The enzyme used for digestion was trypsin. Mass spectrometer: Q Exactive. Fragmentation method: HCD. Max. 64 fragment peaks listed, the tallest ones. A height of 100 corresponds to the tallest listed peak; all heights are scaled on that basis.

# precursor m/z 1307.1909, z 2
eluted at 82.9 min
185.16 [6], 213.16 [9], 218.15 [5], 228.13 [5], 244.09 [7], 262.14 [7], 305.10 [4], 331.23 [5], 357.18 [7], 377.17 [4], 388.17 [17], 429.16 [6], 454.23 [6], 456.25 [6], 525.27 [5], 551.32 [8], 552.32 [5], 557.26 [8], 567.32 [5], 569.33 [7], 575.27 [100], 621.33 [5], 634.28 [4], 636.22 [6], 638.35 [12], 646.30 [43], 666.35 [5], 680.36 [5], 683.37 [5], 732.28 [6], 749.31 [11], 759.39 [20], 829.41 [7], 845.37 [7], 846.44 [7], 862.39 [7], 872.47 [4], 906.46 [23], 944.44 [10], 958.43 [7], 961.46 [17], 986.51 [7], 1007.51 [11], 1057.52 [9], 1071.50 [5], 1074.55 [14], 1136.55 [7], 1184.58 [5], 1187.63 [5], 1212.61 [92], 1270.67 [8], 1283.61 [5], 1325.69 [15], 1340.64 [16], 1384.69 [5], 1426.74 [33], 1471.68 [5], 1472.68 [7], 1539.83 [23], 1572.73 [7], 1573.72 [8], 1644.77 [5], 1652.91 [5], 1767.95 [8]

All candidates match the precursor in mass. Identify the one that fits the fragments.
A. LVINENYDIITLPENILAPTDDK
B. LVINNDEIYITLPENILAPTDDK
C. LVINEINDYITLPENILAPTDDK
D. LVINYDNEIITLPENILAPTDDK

Option A.

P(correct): 0.99
Peak annotations: 575.27 (y5), 1212.61 (y11), 646.30 (y6), 1426.74 (y13), 1539.83 (y14), 759.39 (y7), 961.46 (b8), 1325.69 (y12), 1074.55 (b9), 638.35 (internal PENILA), 944.44 (b8-NH3), 213.16 (b2), 1057.52 (b9-NH3), 1767.95 (y16), 551.32 (b5-H2O), 557.26 (y5-H2O), 1270.67 (b11-H2O), 829.41 (b7-NH3), 569.33 (b5), 244.09 (internal NE), 846.44 (b7), 357.18 (internal INE), 262.14 (y2), 986.51 (y9), 429.16 (internal PTDD), 456.25 (internal VINE), 185.16 (a2), 1652.91 (y15), 666.35 (b6-NH3), 228.13 (internal IN), 683.37 (b6), 1187.63 (b10), 567.32 (internal PENIL), 377.17 (y3), 872.47 (y8)